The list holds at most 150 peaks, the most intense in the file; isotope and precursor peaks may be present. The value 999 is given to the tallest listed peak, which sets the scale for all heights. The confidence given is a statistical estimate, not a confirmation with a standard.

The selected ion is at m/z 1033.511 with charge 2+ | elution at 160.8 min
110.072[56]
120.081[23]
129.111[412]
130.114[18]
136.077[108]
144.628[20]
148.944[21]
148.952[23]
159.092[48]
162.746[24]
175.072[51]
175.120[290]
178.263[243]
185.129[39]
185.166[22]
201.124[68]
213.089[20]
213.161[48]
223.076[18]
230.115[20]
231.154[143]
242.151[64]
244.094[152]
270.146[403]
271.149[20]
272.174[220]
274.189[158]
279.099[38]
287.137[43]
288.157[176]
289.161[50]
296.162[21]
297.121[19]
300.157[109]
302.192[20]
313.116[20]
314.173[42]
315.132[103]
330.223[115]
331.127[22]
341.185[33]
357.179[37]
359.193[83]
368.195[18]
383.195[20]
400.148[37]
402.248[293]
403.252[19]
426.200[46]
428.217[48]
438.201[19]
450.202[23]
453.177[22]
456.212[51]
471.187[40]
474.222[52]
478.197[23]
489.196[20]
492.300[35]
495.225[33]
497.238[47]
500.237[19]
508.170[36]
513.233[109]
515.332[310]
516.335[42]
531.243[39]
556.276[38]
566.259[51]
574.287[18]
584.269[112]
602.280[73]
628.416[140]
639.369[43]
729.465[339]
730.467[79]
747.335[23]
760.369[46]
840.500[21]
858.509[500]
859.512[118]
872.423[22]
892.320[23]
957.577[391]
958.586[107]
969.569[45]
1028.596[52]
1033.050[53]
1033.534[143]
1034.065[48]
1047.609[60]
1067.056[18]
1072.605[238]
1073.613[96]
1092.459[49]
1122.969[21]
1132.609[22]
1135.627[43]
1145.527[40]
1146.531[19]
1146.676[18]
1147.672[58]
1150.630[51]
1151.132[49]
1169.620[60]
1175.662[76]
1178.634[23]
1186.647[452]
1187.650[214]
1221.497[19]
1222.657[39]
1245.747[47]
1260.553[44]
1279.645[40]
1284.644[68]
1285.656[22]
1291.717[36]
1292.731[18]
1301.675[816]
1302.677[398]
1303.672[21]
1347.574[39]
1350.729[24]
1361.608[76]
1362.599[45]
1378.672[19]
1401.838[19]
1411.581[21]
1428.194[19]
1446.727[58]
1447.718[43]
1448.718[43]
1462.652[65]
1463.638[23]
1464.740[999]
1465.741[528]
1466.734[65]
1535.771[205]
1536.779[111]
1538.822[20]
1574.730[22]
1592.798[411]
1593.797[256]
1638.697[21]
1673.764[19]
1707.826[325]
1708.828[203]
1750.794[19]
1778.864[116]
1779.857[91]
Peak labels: 175.120 [y1] | 274.189 [y2] | 402.248 [y3] | 515.332 [y4] | 628.416 [y5] | 729.465 [y6] | 858.509 [y7] | 957.577 [y8] | 1072.605 [y9] | 1186.647 [y10] | 1301.675 [y11] | 1464.740 [y12] | 1535.771 [y13] | 1592.798 [y14] | 1707.826 [y15] | 1778.864 [y16] | 175.072 [b2] | 288.157 [b3] | 359.193 [b4] | 474.222 [b5] | 531.243 [b6] | 602.280 [b7] | 840.500 [y7-H2O] | 1169.620 [y10-NH3] | 1284.644 [y11-NH3] | 1446.727 [y12-H2O] | 270.146 [b3-H2O] | 341.185 [b4-H2O] | 456.212 [b5-H2O] | 513.233 [b6-H2O] | 584.269 [b7-H2O] | 747.335 [b8-H2O] | 574.287 [a7] | 185.129 [internal IA] | 201.124 [internal SI] | 242.151 [internal LQ] | 244.094 [internal ADG] | 279.099 [internal YD] | 300.157 [internal IAD] | 315.132 [internal ADGA] | 357.179 [internal IADG] | 508.170 [internal YDND] | 136.077 [imm. Y] | 271.149 [b3-H2O 13C] | 289.161 [b3 13C] | 403.252 [y3 13C] | 516.335 [y4 13C] | 730.467 [y6 13C] | 859.512 [y7 13C] | 958.586 [y8 13C] | 1073.613 [y9 13C] | 1187.650 [y10 13C] | 1285.656 [y11-NH3 13C] | 1302.677 [y11 13C] | 1303.672 [y11 13C2] | 1447.718 [y12-H2O 13C] | 1448.718 [y12-H2O 13C2] | 1465.741 [y12 13C] | 1466.734 [y12 13C2] | 1536.779 [y13 13C] | 1593.797 [y14 13C] | 1708.828 [y15 13C] | 1779.857 [y16 13C]
Peptide call: SSIADGAYDNDVETLLQVR - near certain
Chemical formula: C87H140N24O34
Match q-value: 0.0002
Protein match: Propionyl-CoA carboxylase beta chain (pccB, Q2K824)
Position in protein: 221-239
Taxon: Rhizobium etli
Precursor neutral mass: 2065.007 Da

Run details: The origin of the sample is Rhizobium etli CFN 42. Sample details: strain: CFN42; material: bacteroids from root nodules; setting: symbiosis with Phaseolus vulgaris; time: 18 days post-inoculation. Protease: trypsin. Instrument = LTQ; fragmentation = HCD.